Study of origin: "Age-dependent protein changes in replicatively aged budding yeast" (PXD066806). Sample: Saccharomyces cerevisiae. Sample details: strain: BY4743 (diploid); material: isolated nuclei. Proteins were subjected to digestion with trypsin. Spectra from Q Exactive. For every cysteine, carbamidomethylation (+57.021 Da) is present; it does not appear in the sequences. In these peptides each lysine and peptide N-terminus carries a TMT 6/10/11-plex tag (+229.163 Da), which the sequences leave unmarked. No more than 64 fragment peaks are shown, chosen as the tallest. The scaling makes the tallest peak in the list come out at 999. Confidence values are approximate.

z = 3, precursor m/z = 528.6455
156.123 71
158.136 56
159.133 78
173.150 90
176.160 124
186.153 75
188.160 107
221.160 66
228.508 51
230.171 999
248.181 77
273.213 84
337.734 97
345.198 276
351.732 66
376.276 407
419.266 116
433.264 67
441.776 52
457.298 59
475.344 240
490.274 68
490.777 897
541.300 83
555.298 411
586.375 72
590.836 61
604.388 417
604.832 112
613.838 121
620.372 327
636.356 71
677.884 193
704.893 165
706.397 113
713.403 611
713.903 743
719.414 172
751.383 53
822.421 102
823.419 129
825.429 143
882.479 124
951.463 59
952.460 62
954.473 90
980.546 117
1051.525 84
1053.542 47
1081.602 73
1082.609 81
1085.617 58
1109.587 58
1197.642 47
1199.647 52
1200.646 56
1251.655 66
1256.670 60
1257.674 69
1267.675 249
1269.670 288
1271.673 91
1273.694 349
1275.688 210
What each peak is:
y1 +K	376.276
y2 +V	475.344
y3 +E	604.388
y4 +D	719.414
y5 +Y	882.479
y6++ +K	620.372
b1 +D	345.198
b2++ +K	351.732
b3++ +Y	433.264
b4 +D	980.546
b4++	490.777
b5 +E	1109.587
b5++	555.298
b6++ +V	604.832
y3-H2O	586.375
int KYD	636.356
tag ion	230.171
Suggested sequence: DKYDEVK
Certainty: near certain, 99%
Runners-up: nothing close
Explained intensity: 45%
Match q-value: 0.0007
Cleavage: one end was not made by the enzyme